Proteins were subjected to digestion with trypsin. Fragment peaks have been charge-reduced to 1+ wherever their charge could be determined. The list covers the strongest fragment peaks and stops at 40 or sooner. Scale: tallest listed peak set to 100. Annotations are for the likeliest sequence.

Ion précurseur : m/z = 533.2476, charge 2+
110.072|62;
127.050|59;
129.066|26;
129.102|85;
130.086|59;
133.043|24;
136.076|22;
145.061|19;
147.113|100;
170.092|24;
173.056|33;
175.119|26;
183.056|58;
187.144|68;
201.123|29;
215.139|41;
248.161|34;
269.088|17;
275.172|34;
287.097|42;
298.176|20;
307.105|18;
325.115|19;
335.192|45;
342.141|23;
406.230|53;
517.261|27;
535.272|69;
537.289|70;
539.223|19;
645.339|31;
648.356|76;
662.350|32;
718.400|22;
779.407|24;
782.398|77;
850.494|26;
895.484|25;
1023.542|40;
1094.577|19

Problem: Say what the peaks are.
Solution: {"147.113": "y1", "248.161": "y2", "335.192": "y3", "406.230": "y4", "535.272": "y5", "648.356": "y6", "173.056": "b2", "287.097": "b3", "129.102": "y1-H2O", "130.086": "y1-NH3", "517.261": "y5-H2O", "269.088": "b3-H2O", "145.061": "a2"}

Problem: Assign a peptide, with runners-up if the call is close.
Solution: GDNMLEASTK, 99%

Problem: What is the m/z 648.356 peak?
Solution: You are looking at y6 at m/z 648.356, which corresponds to the last 6 residues (LEASTK), charge 1+.

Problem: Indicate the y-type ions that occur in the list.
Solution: y1, y2, y3, y4, y5 and y6.

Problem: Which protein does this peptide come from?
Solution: Elongation factor 1-alpha (Q26487, Spodoptera frugiperda), residues 184 to 193 (shared; other genes: 2).